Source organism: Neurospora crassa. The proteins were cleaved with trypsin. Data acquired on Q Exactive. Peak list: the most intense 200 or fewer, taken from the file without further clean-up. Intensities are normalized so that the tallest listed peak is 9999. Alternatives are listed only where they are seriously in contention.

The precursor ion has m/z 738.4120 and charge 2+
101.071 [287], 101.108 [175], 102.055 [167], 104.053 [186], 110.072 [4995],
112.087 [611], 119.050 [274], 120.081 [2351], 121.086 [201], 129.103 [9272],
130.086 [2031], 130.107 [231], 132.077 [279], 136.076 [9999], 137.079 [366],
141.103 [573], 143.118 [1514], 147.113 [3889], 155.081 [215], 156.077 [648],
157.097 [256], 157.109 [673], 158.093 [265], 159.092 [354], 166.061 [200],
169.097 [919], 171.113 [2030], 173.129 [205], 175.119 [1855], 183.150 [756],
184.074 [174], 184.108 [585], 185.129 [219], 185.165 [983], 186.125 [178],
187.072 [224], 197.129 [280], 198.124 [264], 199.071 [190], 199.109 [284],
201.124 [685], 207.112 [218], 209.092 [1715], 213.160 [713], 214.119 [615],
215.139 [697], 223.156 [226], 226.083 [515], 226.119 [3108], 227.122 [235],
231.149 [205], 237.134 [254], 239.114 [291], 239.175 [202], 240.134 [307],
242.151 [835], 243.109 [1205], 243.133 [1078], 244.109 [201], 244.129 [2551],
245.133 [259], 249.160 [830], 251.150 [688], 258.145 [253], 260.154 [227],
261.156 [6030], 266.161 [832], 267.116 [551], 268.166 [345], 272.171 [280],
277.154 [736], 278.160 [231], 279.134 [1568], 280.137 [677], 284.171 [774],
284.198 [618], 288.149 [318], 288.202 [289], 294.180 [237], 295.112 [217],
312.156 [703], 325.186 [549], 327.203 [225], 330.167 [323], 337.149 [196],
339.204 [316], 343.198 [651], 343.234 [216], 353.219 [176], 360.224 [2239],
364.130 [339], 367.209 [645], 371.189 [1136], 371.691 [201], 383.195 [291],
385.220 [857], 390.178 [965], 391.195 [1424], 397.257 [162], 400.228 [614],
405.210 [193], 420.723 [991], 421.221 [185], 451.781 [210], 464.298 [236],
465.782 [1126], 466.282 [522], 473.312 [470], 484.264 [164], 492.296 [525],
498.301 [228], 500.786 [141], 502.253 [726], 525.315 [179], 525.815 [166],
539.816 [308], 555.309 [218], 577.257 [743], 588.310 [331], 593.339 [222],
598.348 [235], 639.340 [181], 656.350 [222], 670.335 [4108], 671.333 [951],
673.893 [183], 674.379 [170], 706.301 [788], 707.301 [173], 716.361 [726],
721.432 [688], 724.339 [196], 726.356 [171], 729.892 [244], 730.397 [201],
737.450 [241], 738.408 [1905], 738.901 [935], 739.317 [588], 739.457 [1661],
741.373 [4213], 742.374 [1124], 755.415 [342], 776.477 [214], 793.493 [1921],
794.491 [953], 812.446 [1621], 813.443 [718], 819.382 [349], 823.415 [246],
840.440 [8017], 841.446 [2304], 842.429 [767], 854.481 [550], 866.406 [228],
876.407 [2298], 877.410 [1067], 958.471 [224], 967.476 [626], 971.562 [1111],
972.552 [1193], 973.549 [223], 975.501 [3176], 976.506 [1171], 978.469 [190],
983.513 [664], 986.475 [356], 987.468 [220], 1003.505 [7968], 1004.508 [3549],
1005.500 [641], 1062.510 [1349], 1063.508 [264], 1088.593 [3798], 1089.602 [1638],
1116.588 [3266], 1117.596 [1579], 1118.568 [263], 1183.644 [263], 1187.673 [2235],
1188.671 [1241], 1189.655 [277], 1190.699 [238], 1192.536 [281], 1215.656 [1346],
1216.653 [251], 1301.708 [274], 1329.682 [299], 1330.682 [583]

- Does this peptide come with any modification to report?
  No.

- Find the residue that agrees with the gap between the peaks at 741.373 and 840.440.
  It works out to 99.067, which fits valine (V) (residue mass 99.068).

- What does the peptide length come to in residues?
  It has 13 residues.

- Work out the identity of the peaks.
  101.108 is Imm-K; 104.053 is Imm-M; 112.087 is Imm-R-NH3; 129.103 is y1-H2O; 130.086 is y1-NH3; 130.107 is y1-H2O isotope; 136.076 is Imm-Y; 137.079 is Imm-Y isotope; 143.118 is int. VA-CO; 147.113 is y1; 171.113 is int. VA; 185.165 is int. IV-CO; 186.125 is int. VN-CO; 187.072 is int. AD; 197.129 is int. PV; 213.160 is int. IV; 214.119 is int. VN; 244.129 is y2-NH3; 245.133 is y2-NH3 isotope; 249.160 is int. YI-CO; 260.154 is a2; 261.156 is y2; 268.166 is int. PVA; 277.154 is int. YI; 278.160 is int. YI isotope; 288.149 is b2; 327.203 is int. IVN; 343.198 is y3-NH3; 360.224 is y3; 371.189 is b7++; 371.691 is b7++ isotope; 383.195 is int. PVAD; 420.723 is b8++; 421.221 is b8++ isotope; 473.312 is y4; 502.253 is b9++; 555.309 is b5; 656.350 is b12-H2O++; 670.335 is b6; 671.333 is b6 isotope; 724.339 is b7-NH3; 729.892 is p-NH3++; 730.397 is p-NH3++ isotope; 738.408 is p++; 741.373 is b7; 742.374 is b7 isotope; 812.446 is a8; 813.443 is a8 isotope; 823.415 is b8-NH3; 840.440 is b8; 841.446 is b8 isotope; 986.475 is b9-NH3; 1003.505 is b9; 1004.508 is b9 isotope; 1088.593 is a10; 1089.602 is a10 isotope; 1116.588 is b10; 1117.596 is b10 isotope; 1215.656 is b11; 1216.653 is b11 isotope

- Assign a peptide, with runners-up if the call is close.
  RMPVADAVYIVNK
Certainty: probable, 90%

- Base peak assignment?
  mz=136.076; ion=Imm-Y; description=the immonium ion of tyrosine

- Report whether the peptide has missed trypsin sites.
  After R1; 1 in total.

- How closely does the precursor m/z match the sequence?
  theoretical_mz=738.4056; error=+8.7 ppm.

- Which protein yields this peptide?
  Ecp2 effector protein domain-containing protein (NCU06912, Q7S3E1), residues 111 to 123.